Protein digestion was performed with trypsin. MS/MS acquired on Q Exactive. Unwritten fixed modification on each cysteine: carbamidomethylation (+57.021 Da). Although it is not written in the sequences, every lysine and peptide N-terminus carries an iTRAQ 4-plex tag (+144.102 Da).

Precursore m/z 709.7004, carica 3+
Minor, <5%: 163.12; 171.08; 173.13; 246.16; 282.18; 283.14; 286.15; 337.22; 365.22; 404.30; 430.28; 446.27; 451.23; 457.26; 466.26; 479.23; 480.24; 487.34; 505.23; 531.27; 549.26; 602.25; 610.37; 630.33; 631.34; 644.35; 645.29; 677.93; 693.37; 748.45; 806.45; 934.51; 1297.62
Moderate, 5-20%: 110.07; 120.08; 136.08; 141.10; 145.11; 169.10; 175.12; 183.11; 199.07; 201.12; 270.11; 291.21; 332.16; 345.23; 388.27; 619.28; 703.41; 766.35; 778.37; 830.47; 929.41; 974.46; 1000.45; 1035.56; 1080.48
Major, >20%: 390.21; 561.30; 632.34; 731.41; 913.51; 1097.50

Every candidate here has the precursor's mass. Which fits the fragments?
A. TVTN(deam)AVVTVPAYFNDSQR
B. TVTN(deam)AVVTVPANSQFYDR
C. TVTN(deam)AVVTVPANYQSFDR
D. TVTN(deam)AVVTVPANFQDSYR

A
The number of matched b and y ions is 17 for A, 13 for B, 13 for C and 13 for D.

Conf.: very strong, 99%
Annotated peaks: 120.08 = immonium F, 136.08 = immonium Y, 141.10 = int PA-CO, 145.11 = tag ion, 169.10 = int PA, 173.13 = int VT-CO, 175.12 = y1, 183.11 = int VT-H2O, 201.12 = int VT, 246.16 = b1, 286.15 = y2-NH3, 332.16 = int PAY, 345.23 = b2, 390.21 = y3, 446.27 = b3, 479.23 = int PAYF, 505.23 = y4, 549.26 = y9^2, 561.30 = b4, 602.25 = y5-NH3, 619.28 = y5, 632.34 = b5, 703.41 = a6, 731.41 = b6, 766.35 = y6, 830.47 = b7, 913.51 = b8-H2O, 929.41 = y7, 1000.45 = y8, 1080.48 = y9-NH3, 1097.50 = y9, 1297.62 = y11